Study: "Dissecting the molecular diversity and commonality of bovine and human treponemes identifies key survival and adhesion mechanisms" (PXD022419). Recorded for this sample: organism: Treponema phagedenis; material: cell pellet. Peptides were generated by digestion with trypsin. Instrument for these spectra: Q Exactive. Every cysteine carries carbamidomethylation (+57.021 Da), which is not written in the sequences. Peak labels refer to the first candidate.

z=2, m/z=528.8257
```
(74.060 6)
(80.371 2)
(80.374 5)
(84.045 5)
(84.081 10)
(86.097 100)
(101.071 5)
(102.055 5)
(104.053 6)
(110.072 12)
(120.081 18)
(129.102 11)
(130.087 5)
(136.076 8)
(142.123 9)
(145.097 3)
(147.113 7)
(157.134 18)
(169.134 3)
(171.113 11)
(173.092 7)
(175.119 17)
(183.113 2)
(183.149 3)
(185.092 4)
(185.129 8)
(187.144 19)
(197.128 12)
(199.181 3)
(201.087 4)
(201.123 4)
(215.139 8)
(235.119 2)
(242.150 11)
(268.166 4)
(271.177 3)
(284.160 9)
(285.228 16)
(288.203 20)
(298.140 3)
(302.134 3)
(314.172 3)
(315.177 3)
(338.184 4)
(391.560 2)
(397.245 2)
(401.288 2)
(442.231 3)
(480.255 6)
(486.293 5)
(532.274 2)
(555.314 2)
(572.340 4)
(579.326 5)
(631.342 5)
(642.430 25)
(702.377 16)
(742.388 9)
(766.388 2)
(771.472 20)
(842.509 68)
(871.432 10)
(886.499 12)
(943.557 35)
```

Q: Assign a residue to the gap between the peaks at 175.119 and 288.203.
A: Observed difference: 113.084. Matching residue: leucine or isoleucine (L/I). Residue mass: 113.084.

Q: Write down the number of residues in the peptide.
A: The peptide has 9 residues.

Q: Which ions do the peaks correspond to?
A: 74.060: imm T, 84.045: imm E-H2O, 86.097: imm L/I, 101.071: imm Q, 102.055: imm E, 145.097: TA-CO internal, 173.092: TA internal, 175.119: y1, 187.144: a2, 197.128: b2-H2O, 201.087: AE internal, 215.139: b2, 242.150: LQ internal, 268.166: b3-H2O, 271.177: y2-NH3, 288.203: y2, 302.134: TAE internal, 401.288: y3, 442.231: AELQ internal, 642.430: y5, 771.472: y6, 842.509: y7, 943.557: y8

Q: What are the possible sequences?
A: ITAELQIIR, probability 99%
Likely interfering peptide: AIEYVTFGR (2+), giving 185.129: b2, 314.172: b3, 480.255: y4, 579.326: y5, 742.388: y6, 871.432: y7